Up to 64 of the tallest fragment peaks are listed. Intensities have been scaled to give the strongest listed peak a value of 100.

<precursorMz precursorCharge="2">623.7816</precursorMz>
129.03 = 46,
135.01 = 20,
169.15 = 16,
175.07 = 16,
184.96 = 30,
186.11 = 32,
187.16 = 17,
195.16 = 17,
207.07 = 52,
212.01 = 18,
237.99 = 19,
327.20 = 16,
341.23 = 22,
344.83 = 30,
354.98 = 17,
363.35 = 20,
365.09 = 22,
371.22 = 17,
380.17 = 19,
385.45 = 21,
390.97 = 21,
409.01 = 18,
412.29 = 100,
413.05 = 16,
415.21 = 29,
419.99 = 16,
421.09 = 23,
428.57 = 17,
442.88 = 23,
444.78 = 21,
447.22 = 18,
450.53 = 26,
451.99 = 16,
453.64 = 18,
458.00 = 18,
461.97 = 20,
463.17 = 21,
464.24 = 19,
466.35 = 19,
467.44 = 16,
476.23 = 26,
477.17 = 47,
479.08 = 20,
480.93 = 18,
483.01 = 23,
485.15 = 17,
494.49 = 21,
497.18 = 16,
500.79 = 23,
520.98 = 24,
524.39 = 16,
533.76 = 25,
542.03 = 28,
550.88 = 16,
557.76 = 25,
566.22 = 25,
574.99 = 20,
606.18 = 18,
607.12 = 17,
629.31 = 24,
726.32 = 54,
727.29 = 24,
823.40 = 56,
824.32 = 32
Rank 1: GQGT(+79.97)PPSGPGVGR
Match confidence: 0.99
Modifications: phosphorylation on T4
Calculated mass: 1245.5503 Da
Precursor error: -1.3 ppm
Organism: Mus musculus
Measured neutral mass: 1245.549 Da
Stretches of unproven order: G1-Q2, G3-T4, S7-G8, P9-G12
Ions assigned:
129.03 = 46 <none>,
135.01 = 20 <none>,
169.15 = 16 <none>,
175.07 = 16 <y1>,
184.96 = 30 <none>,
186.11 = 32 <b2>,
187.16 = 17 <none>,
195.16 = 17 <none>,
207.07 = 52 <none>,
212.01 = 18 <none>,
237.99 = 19 <none>,
327.20 = 16 <none>,
341.23 = 22 <none>,
344.83 = 30 <none>,
354.98 = 17 <none>,
363.35 = 20 <none>,
365.09 = 22 <none>,
371.22 = 17 <none>,
380.17 = 19 <none>,
385.45 = 21 <none>,
390.97 = 21 <none>,
409.01 = 18 <none>,
412.29 = 100 <y9(2+)>,
413.05 = 16 <none>,
415.21 = 29 <none>,
419.99 = 16 <none>,
421.09 = 23 <none>,
428.57 = 17 <none>,
442.88 = 23 <none>,
444.78 = 21 <none>,
447.22 = 18 <none>,
450.53 = 26 <none>,
451.99 = 16 <none>,
453.64 = 18 <none>,
458.00 = 18 <none>,
461.97 = 20 <none>,
463.17 = 21 <none>,
464.24 = 19 <none>,
466.35 = 19 <none>,
467.44 = 16 <none>,
476.23 = 26 <none>,
477.17 = 47 <none>,
479.08 = 20 <none>,
480.93 = 18 <none>,
483.01 = 23 <none>,
485.15 = 17 <y5>,
494.49 = 21 <none>,
497.18 = 16 <none>,
500.79 = 23 <none>,
520.98 = 24 <b5>,
524.39 = 16 <none>,
533.76 = 25 <none>,
542.03 = 28 <none>,
550.88 = 16 <none>,
557.76 = 25 <none>,
566.22 = 25 <none>,
574.99 = 20 <precursor-H3PO4(2+)>,
606.18 = 18 <none>,
607.12 = 17 <none>,
629.31 = 24 <y7>,
726.32 = 54 <y8>,
727.29 = 24 <y8 isotope>,
823.40 = 56 <y9>,
824.32 = 32 <y9 isotope>

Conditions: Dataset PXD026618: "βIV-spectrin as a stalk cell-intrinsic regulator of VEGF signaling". The specimen is from Mus musculus. Sample conditions: material: endothelial cells; extract: phosphopeptide enrichment, Fe-NTA. MS/MS acquired on Orbitrap Fusion Lumos. MS2 resolution: low (0.5 m/z tolerance).